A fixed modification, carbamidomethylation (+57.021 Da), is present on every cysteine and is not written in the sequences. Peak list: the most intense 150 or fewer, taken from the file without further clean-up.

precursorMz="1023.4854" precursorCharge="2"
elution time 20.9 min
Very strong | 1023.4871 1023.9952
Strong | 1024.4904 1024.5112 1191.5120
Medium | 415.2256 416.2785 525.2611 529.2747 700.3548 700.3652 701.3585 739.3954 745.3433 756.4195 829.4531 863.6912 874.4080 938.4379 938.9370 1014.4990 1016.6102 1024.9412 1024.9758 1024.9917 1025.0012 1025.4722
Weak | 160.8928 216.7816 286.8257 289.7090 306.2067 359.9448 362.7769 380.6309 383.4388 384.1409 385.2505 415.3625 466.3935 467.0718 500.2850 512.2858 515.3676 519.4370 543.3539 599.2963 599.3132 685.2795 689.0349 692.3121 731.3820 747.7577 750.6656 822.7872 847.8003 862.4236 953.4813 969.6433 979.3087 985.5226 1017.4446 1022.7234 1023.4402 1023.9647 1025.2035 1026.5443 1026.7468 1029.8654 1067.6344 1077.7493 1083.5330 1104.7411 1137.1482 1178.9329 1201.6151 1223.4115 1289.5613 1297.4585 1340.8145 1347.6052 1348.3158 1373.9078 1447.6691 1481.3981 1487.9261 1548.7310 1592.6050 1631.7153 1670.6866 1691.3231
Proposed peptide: GIQQATTGVSQETSENPGNK
Match probability: 0.90
Chemical formula: C82H136N26O35; Explained intensity: 48%; Bond coverage: 8 of 19; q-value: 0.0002; Protein: Glucocorticoid receptor (NR3C1, P04150); Residues: 499-518; Taxon: Homo sapiens; Observed mass: 2044.956 Da
Ions assigned: y4 at 415.2256, y5 at 529.2747, b6 at 599.3132, b7 at 700.3652, y7 at 745.3433, y17++ at 874.4080, y18++ at 938.4379, y18++ iso1 at 938.9370, prec-H2O++ at 1014.4990, prec++ at 1023.4871, prec++ iso1 at 1023.9952, prec++ iso2 at 1024.4904, y14 at 1447.6691, y15 at 1548.7310

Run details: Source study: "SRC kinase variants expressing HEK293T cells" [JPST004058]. This one is from Homo sapiens. Protein cleavage by trypsin.